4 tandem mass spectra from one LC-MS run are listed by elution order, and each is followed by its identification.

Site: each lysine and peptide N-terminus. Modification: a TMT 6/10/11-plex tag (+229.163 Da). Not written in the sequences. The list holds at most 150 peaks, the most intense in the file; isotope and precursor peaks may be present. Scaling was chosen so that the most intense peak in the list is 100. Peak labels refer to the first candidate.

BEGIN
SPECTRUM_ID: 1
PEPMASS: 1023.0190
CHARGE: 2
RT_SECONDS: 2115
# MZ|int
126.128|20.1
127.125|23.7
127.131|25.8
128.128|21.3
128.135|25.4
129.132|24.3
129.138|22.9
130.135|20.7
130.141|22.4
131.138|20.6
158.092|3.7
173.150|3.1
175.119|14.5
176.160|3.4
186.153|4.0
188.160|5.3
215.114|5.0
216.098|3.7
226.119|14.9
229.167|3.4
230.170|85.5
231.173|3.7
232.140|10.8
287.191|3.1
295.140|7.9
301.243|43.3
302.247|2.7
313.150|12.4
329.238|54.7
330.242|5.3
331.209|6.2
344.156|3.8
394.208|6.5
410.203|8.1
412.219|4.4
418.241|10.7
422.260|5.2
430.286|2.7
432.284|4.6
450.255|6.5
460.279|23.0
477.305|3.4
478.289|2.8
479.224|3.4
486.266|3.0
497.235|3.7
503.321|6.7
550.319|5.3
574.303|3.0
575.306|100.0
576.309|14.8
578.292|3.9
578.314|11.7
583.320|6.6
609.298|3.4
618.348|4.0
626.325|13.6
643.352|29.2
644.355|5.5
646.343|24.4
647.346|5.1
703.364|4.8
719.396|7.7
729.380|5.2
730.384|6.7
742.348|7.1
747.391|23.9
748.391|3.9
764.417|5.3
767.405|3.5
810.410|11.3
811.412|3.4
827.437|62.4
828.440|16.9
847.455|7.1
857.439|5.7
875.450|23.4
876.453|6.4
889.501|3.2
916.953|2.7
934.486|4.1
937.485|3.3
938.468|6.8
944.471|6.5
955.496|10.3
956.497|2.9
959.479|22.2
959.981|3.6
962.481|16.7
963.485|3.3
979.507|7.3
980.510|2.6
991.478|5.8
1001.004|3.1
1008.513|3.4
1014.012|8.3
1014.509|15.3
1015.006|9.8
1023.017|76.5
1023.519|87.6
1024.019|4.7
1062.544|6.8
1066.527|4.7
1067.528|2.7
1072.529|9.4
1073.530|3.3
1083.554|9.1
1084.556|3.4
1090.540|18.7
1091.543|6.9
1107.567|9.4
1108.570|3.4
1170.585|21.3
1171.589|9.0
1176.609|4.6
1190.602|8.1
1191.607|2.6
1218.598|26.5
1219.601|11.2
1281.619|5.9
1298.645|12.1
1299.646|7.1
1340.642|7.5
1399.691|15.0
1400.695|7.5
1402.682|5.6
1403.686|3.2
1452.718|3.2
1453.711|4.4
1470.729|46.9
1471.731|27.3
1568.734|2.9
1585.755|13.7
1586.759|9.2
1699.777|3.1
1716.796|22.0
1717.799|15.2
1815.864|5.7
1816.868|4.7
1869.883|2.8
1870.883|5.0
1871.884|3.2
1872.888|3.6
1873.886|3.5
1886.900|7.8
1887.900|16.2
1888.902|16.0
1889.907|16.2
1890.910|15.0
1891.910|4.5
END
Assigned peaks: 175.119 = y(1) | 232.140 = y(2) | 331.209 = y(3) | 418.241 = y(4) | 643.352 = y(6) | 730.384 = y(7) | 827.437 = y(8) | 955.496 = y(9) | 1083.554 = y(10) | 1170.585 = y(11) | 1298.645 = y(12) | 1399.691 = y(13) | 1470.729 = y(14) | 1585.755 = y(15) | 1716.796 = y(16) | 329.238 = b(1) | 460.279 = b(2) | 575.306 = b(3) | 646.343 = b(4) | 747.391 = b(5) | 875.450 = b(6) | 962.481 = b(7) | 1090.540 = b(8) | 1218.598 = b(9) | 1402.682 = b(11) | 158.092 = y(1)-NH3 | 215.114 = y(2)-NH3 | 626.325 = y(6)-NH3 | 810.410 = y(8)-NH3 | 937.485 = y(9)-H2O | 938.468 = y(9)-NH3 | 1066.527 = y(10)-NH3 | 1281.619 = y(12)-NH3 | 1452.718 = y(14)-H2O | 1453.711 = y(14)-NH3 | 1568.734 = y(15)-NH3 | 1699.777 = y(16)-NH3 | 729.380 = b(5)-H2O | 857.439 = b(6)-H2O | 944.471 = b(7)-H2O | 1072.529 = b(8)-H2O | 301.243 = a(1) | 432.284 = a(2) | 618.348 = a(4) | 719.396 = a(5) | 847.455 = a(6) | 934.486 = a(7) | 1062.544 = a(8) | 1190.602 = a(9) | 1014.012 = precursor-H2O(2+) | 1014.509 = precursor-NH3(2+) | 1023.017 = precursor(2+) | 216.098 = int. QS | 226.119 = int. QP | 295.140 = int. QPS-H2O | 313.150 = int. QPS | 344.156 = int. QSQ | 410.203 = int. QPSP | 412.219 = int. PQSV | 497.235 = int. PSPQS | 230.170 = whole tag | 126.128 = reporter ion | 127.125 = reporter ion | 127.131 = reporter ion | 128.128 = reporter ion | 128.135 = reporter ion | 129.132 = reporter ion | 129.138 = reporter ion | 130.135 = reporter ion | 130.141 = reporter ion | 131.138 = reporter ion | 231.173 = whole tag isotope | 302.247 = a(1) isotope | 330.242 = b(1) isotope | 576.309 = b(3) isotope | 644.355 = y(6) isotope | 647.346 = b(4) isotope | 748.391 = b(5) isotope | 811.412 = y(8)-NH3 isotope | 828.440 = y(8) isotope | 876.453 = b(6) isotope | 956.497 = y(9) isotope | 963.485 = b(7) isotope | 1015.006 = precursor-NH3(2+) isotope | 1023.519 = precursor(2+) isotope | 1024.019 = precursor(2+) 2nd isotope | 1067.528 = y(10)-NH3 isotope | 1073.530 = b(8)-H2O isotope | 1084.556 = y(10) isotope | 1091.543 = b(8) isotope | 1171.589 = y(11) isotope | 1191.607 = a(9) isotope | 1219.601 = b(9) isotope | 1299.646 = y(12) isotope | 1400.695 = y(13) isotope | 1403.686 = b(11) isotope | 1471.731 = y(14) isotope | 1586.759 = y(15) isotope | 1717.799 = y(16) isotope
Possible sequences:
- VMDATQSQQPSPQSVGR (prob. 0.99)
Modifications: only the fixed ones | Order taken from the database: P12-Q13

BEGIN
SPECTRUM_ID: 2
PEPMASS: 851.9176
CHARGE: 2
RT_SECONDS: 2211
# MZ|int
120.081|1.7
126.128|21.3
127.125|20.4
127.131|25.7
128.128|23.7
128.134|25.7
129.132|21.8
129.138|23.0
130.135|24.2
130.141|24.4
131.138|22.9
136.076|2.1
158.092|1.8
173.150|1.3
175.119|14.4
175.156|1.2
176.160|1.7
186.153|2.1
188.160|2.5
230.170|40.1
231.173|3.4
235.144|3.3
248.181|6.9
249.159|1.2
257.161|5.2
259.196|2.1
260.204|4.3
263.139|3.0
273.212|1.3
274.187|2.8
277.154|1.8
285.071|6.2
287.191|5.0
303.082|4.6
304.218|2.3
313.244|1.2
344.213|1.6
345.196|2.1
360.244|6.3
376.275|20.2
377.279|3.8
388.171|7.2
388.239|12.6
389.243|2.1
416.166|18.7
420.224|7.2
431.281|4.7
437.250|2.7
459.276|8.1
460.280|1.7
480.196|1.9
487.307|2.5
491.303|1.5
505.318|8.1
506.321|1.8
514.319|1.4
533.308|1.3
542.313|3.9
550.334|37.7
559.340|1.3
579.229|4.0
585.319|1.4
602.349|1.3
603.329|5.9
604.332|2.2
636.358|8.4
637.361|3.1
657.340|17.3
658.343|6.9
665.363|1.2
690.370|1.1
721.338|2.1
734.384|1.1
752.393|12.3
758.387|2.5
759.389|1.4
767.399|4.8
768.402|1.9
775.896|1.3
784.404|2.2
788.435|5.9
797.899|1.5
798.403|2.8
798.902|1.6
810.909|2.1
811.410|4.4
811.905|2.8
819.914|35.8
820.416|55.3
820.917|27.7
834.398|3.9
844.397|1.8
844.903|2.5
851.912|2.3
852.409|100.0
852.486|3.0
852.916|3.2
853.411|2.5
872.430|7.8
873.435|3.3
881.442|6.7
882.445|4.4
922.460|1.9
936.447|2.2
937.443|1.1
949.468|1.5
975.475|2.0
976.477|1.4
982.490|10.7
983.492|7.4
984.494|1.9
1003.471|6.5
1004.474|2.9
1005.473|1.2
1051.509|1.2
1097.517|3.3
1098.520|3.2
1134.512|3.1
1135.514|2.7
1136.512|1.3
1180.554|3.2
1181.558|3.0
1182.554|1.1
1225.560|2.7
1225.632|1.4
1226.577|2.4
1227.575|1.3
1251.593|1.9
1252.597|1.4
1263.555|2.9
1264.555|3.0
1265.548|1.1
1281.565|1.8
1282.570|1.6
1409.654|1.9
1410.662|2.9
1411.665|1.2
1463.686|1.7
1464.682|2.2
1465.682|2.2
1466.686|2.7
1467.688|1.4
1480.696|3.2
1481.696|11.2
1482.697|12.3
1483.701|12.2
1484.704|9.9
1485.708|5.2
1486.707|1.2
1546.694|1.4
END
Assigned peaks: 376.275 = y(1) | 505.318 = y(2) | 636.358 = y(3) | 767.399 = y(4) | 881.442 = y(5) | 982.490 = y(6) | 1097.517 = y(7) | 287.191 = b(1) | 388.239 = b(2) | 459.276 = b(3) | 721.338 = b(5) | 487.307 = y(2)-H2O | 1180.554 = y(8)-CH4SO | 1251.593 = y(9)-CH4SO | 542.313 = b(4)-CH4SO | 657.340 = b(5)-CH4SO | 758.387 = b(6)-CH4SO | 872.430 = b(7)-CH4SO | 1003.471 = b(8)-CH4SO | 1134.512 = b(9)-CH4SO | 1263.555 = b(10)-CH4SO | 259.196 = a(1) | 360.244 = a(2) | 431.281 = a(3) | 819.914 = precursor-CH4SO(2+) | 851.912 = precursor(2+) | 230.170 = whole tag | 126.128 = reporter ion | 127.125 = reporter ion | 127.131 = reporter ion | 128.128 = reporter ion | 128.134 = reporter ion | 129.132 = reporter ion | 129.138 = reporter ion | 130.135 = reporter ion | 130.141 = reporter ion | 131.138 = reporter ion | 231.173 = whole tag isotope | 377.279 = y(1) isotope | 389.243 = b(2) isotope | 460.280 = b(3) isotope | 506.321 = y(2) isotope | 637.361 = y(3) isotope | 658.343 = b(5)-CH4SO isotope | 759.389 = b(6)-CH4SO isotope | 768.402 = y(4) isotope | 820.416 = precursor-CH4SO(2+) isotope | 820.917 = precursor-CH4SO(2+) 2nd isotope | 873.435 = b(7)-CH4SO isotope | 882.445 = y(5) isotope | 983.492 = y(6) isotope | 984.494 = y(6) 2nd isotope | 1004.474 = b(8)-CH4SO isotope | 1005.473 = b(8)-CH4SO 2nd isotope | 1098.520 = y(7) isotope | 1135.514 = b(9)-CH4SO isotope | 1136.512 = b(9)-CH4SO 2nd isotope | 1181.558 = y(8)-CH4SO isotope | 1182.554 = y(8)-CH4SO 2nd isotope | 1252.597 = y(9)-CH4SO isotope | 1264.555 = b(10)-CH4SO isotope | 1265.548 = b(10)-CH4SO 2nd isotope
Possible sequences:
- GTAM[Oxidation]DTNMMEK (prob. 0.99)
Modifications: oxidation on M4 | Order taken from the database: none

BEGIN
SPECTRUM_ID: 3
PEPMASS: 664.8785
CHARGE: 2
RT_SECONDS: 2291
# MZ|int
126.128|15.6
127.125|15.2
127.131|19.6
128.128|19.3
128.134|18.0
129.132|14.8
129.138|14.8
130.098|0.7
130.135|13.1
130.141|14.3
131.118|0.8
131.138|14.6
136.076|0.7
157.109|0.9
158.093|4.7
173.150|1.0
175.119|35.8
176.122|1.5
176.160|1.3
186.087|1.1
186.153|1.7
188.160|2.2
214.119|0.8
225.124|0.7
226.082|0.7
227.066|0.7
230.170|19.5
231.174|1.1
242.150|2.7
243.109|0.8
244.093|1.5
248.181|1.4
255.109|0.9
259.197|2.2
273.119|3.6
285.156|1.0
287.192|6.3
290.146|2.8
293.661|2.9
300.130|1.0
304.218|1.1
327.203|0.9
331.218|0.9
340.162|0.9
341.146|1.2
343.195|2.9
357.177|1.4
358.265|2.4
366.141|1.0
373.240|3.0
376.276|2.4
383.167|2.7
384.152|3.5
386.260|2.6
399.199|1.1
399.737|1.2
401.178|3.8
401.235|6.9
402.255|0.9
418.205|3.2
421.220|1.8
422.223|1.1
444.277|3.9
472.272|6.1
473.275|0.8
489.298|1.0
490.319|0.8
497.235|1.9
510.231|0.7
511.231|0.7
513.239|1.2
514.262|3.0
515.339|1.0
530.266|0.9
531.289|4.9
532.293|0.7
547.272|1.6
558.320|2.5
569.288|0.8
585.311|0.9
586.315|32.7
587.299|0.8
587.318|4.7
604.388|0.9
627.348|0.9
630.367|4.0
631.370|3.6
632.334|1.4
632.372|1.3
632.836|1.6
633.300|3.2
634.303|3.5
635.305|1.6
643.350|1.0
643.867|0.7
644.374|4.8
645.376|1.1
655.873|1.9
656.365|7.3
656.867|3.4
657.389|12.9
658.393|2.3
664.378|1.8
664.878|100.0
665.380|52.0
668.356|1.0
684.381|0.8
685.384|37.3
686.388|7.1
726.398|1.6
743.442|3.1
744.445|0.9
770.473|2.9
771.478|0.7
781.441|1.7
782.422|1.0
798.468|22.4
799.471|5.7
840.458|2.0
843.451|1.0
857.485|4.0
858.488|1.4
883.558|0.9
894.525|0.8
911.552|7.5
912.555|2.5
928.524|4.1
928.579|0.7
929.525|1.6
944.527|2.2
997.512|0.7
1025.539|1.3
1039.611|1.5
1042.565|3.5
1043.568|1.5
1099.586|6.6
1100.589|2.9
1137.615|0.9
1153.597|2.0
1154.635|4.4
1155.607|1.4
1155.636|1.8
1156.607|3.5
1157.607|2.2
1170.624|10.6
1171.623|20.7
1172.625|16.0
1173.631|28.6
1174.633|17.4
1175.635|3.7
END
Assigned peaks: 175.119 = y(1) | 290.146 = y(2) | 418.205 = y(3) | 531.289 = y(4) | 644.374 = y(5) | 743.442 = y(6) | 857.485 = y(7) | 928.524 = y(8) | 1042.565 = y(9) | 287.192 = b(1) | 401.235 = b(2) | 472.272 = b(3) | 586.315 = b(4) | 685.384 = b(5) | 798.468 = b(6) | 911.552 = b(7) | 1039.611 = b(8) | 1154.635 = b(9) | 157.109 = y(1)-H2O | 158.093 = y(1)-NH3 | 273.119 = y(2)-NH3 | 401.178 = y(3)-NH3 | 514.262 = y(4)-NH3 | 627.348 = y(5)-NH3 | 840.458 = y(7)-NH3 | 1025.539 = y(9)-NH3 | 569.288 = b(4)-NH3 | 668.356 = b(5)-NH3 | 781.441 = b(6)-NH3 | 894.525 = b(7)-NH3 | 1137.615 = b(9)-NH3 | 259.197 = a(1) | 373.240 = a(2) | 444.277 = a(3) | 558.320 = a(4) | 657.389 = a(5) | 770.473 = a(6) | 883.558 = a(7) | 655.873 = precursor-H2O(2+) | 656.365 = precursor-NH3(2+) | 664.878 = precursor(2+) | 186.087 = int. NA | 214.119 = int. NV | 242.150 = int. LQ | 244.093 = int. QD | 285.156 = int. ANV | 300.130 = int. NAN | 327.203 = int. NVI | 357.177 = int. LQD | 399.199 = int. NANV | 230.170 = whole tag | 126.128 = reporter ion | 127.125 = reporter ion | 127.131 = reporter ion | 128.128 = reporter ion | 128.134 = reporter ion | 129.132 = reporter ion | 129.138 = reporter ion | 130.135 = reporter ion | 130.141 = reporter ion | 131.138 = reporter ion | 176.122 = y(1) isotope | 231.174 = whole tag isotope | 473.275 = b(3) isotope | 532.293 = y(4) isotope | 587.318 = b(4) isotope | 645.376 = y(5) isotope | 656.867 = precursor-NH3(2+) isotope | 658.393 = a(5) isotope | 665.380 = precursor(2+) isotope | 686.388 = b(5) isotope | 744.445 = y(6) isotope | 771.478 = a(6) isotope | 799.471 = b(6) isotope | 858.488 = y(7) isotope | 912.555 = b(7) isotope | 929.525 = y(8) isotope | 1043.568 = y(9) isotope | 1155.636 = b(9) isotope
Possible sequences:
- GNANVILQDR (prob. 0.99)
Modifications: only the fixed ones | Order taken from the database: none

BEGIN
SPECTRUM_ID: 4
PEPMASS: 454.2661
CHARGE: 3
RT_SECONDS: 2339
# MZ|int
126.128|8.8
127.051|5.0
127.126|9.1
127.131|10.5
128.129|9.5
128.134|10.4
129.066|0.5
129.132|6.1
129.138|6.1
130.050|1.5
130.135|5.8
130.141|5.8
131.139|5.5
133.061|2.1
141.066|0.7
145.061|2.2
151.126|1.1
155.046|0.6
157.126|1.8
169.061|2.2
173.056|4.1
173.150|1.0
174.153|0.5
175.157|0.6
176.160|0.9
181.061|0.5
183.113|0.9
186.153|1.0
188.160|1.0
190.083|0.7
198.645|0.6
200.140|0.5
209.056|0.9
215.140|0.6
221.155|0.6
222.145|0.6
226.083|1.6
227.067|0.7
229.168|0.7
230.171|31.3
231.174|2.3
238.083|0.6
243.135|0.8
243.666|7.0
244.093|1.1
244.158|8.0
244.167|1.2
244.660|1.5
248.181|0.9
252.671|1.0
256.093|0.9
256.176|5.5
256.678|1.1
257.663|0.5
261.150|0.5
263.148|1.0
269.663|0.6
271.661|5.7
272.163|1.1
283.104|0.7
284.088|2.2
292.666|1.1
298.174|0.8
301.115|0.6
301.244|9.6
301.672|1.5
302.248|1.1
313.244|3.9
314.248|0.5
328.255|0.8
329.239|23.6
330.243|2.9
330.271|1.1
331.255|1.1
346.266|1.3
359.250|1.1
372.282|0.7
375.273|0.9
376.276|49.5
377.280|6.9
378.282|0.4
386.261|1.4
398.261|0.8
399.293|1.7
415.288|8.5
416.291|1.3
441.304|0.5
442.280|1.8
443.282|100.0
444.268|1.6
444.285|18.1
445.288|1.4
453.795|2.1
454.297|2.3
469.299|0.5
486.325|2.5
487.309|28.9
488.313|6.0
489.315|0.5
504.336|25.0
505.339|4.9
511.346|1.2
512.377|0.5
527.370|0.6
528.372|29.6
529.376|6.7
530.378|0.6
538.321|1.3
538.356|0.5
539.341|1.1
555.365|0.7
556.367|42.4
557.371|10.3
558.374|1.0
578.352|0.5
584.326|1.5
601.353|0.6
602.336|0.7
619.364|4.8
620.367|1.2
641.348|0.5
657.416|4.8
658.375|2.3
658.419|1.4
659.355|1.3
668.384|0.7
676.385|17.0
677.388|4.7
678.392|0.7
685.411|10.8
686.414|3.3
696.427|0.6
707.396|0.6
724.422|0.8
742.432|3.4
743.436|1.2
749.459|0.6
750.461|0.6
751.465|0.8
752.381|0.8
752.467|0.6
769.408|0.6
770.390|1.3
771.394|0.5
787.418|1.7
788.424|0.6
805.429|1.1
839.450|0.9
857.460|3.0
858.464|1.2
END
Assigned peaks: 376.276 = y(1) | 504.336 = y(2) | 252.671 = y(2)(2+) | 619.364 = y(3) | 676.385 = y(4) | 805.429 = y(5) | 329.239 = b(1) | 443.282 = b(2) | 556.367 = b(3) | 685.411 = b(4) | 742.432 = b(5) | 857.460 = b(6) | 359.250 = y(1)-NH3 | 486.325 = y(2)-H2O | 487.309 = y(2)-NH3 | 244.158 = y(2)-NH3(2+) | 601.353 = y(3)-H2O | 602.336 = y(3)-NH3 | 301.672 = y(3)-NH3(2+) | 658.375 = y(4)-H2O | 659.355 = y(4)-NH3 | 787.418 = y(5)-H2O | 538.356 = b(3)-H2O | 539.341 = b(3)-NH3 | 668.384 = b(4)-NH3 | 724.422 = b(5)-H2O | 839.450 = b(6)-H2O | 301.244 = a(1) | 415.288 = a(2) | 528.372 = a(3) | 657.416 = a(4) | 145.061 = int. GD-CO | 173.056 = int. GD | 215.140 = int. LE-CO | 243.135 = int. LE | 244.093 = int. DQ | 301.115 = int. GDQ | 230.171 = whole tag | 126.128 = reporter ion | 127.126 = reporter ion | 127.131 = reporter ion | 128.129 = reporter ion | 128.134 = reporter ion | 129.132 = reporter ion | 129.138 = reporter ion | 130.135 = reporter ion | 130.141 = reporter ion | 131.139 = reporter ion | 231.174 = whole tag isotope | 244.660 = y(2)-NH3(2+) isotope | 302.248 = a(1) isotope | 330.243 = b(1) isotope | 377.280 = y(1) isotope | 378.282 = y(1) 2nd isotope | 416.291 = a(2) isotope | 444.285 = b(2) isotope | 445.288 = b(2) 2nd isotope | 488.313 = y(2)-NH3 isotope | 489.315 = y(2)-NH3 2nd isotope | 505.339 = y(2) isotope | 529.376 = a(3) isotope | 530.378 = a(3) 2nd isotope | 557.371 = b(3) isotope | 558.374 = b(3) 2nd isotope | 620.367 = y(3) isotope | 658.419 = a(4) isotope | 677.388 = y(4) isotope | 678.392 = y(4) 2nd isotope | 686.414 = b(4) isotope | 743.436 = b(5) isotope | 788.424 = y(5)-H2O isotope | 858.464 = b(6) isotope
Possible sequences:
- VNLEGDQK (prob. 0.99)
Modifications: only the fixed ones | Order taken from the database: none

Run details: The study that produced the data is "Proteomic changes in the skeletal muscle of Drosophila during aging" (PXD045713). The specimen is from Drosophila melanogaster. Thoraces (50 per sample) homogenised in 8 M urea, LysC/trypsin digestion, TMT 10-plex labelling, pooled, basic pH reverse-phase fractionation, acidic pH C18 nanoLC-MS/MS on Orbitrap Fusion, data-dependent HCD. The sample: run type: fraction series; strain: w1118; material: thorax (skeletal muscle), male; mixed conditions: age 1 week and 8 weeks; fraction: 13. enzyme=trypsin. Fragmentation was carried out by HCD, with Orbitrap Fusion as the instrument.